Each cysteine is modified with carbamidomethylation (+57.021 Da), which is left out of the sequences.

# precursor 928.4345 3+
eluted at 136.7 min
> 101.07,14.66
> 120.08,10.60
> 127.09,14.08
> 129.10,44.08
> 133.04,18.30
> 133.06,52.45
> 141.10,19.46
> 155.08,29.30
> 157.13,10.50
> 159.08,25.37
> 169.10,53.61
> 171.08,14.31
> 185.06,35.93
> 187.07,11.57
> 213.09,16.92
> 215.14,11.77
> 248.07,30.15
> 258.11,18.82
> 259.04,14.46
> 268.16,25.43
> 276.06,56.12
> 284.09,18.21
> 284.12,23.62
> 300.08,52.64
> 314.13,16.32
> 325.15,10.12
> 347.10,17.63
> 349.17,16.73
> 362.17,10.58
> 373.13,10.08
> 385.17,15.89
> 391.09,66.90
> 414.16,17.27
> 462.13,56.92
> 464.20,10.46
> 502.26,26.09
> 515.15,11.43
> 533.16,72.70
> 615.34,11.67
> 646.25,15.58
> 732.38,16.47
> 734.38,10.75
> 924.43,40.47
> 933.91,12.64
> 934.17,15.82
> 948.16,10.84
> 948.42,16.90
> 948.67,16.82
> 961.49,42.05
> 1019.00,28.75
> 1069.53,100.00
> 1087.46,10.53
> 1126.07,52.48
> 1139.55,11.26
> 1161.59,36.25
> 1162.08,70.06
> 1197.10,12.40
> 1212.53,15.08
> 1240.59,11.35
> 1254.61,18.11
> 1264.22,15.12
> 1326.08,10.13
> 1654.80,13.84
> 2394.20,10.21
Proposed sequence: DCDAAITDPAVATELTSKPYTVDSDK (prob. 0.99)
Chemical formula: C117H187N29O47S; Error: -1.4 ppm; Matched intensity: 69%; Backbone bonds with an ion: 13 of 25; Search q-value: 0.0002; Residues the ladder does not order: D1-C2, P9-V11, A12-L15, S17-K18, P19-V22, S24-K26
Assigned peaks:
> 101.07,14.66 unknown
> 120.08,10.60 unknown
> 127.09,14.08 unknown
> 129.10,44.08 y1-H2O
> 133.04,18.30 immonium C(cam)
> 133.06,52.45 unknown
> 141.10,19.46 PA-CO internal
> 155.08,29.30 unknown
> 157.13,10.50 unknown
> 159.08,25.37 DA-CO internal
> 169.10,53.61 PA internal
> 171.08,14.31 unknown
> 185.06,35.93 unknown
> 187.07,11.57 DA internal
> 213.09,16.92 DP internal
> 215.14,11.77 IT internal
> 248.07,30.15 a2
> 258.11,18.82 DAA internal
> 259.04,14.46 unknown
> 268.16,25.43 PAV internal
> 276.06,56.12 b2
> 284.09,18.21 unknown
> 284.12,23.62 DPA internal
> 300.08,52.64 unknown
> 314.13,16.32 TDP internal
> 325.15,10.12 unknown
> 347.10,17.63 CDA internal
> 349.17,16.73 y3
> 362.17,10.58 PYT internal
> 373.13,10.08 unknown
> 385.17,15.89 TDPA internal
> 391.09,66.90 b3
> 414.16,17.27 unknown
> 462.13,56.92 b4
> 464.20,10.46 y4
> 502.26,26.09 unknown
> 515.15,11.43 b5-H2O
> 533.16,72.70 b5
> 615.34,11.67 unknown
> 646.25,15.58 b6
> 732.38,16.47 unknown
> 734.38,10.75 unknown
> 924.43,40.47 y8
> 933.91,12.64 unknown
> 934.17,15.82 unknown
> 948.16,10.84 unknown
> 948.42,16.90 unknown
> 948.67,16.82 unknown
> 961.49,42.05 y18++
> 1019.00,28.75 y19++
> 1069.53,100.00 y20++
> 1087.46,10.53 unknown
> 1126.07,52.48 y21++
> 1139.55,11.26 y10
> 1161.59,36.25 y22++
> 1162.08,70.06 y22++ isotope
> 1197.10,12.40 y23++
> 1212.53,15.08 unknown
> 1240.59,11.35 y11
> 1254.61,18.11 y24++
> 1264.22,15.12 unknown
> 1326.08,10.13 unknown
> 1654.80,13.84 y15
> 2394.20,10.21 unknown

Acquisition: In terms of species, the sample is from Brugia malayi. Recorded for this sample: material: whole worms; time: adult male; treatment: PNGase F deglycosylation in 18O water; extract: total tryptic peptides (no enrichment). The digesting enzyme was trypsin. MS instrument: Q Exactive.